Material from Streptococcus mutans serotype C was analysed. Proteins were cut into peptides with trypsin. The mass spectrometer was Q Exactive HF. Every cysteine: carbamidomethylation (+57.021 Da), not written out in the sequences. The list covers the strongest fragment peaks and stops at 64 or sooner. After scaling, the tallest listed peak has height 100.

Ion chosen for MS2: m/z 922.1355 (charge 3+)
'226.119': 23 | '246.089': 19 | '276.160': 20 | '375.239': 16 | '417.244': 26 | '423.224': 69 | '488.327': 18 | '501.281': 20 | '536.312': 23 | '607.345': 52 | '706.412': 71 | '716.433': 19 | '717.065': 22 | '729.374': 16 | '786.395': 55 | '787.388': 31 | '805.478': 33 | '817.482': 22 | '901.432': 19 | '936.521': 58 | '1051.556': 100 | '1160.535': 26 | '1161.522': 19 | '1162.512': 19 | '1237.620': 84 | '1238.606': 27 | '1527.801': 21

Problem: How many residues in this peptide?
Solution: 24 residues in total.

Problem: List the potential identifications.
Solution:
* VKFLLDTPQQDGGQWDMVVALFEK, 0.99

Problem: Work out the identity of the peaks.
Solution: 276.16 (y2), 423.22 (y3), 536.31 (y4), 607.35 (y5), 706.41 (y6), 805.48 (y7), 936.52 (y8), 1051.56 (y9), 1237.62 (y10), 375.24 (b3), 488.33 (b4), 716.43 (b6), 817.48 (b7), 1527.80 (b14), 226.12 (internal PQ)
Further peaks fit a co-eluting peptide: NMITGAAQM(ox)DGAILVVASTDGPMPQTR (3+), giving 246.09 (b2), 501.28 (y4), 729.37 (y6), 786.40 (y7), 1160.54 (y11)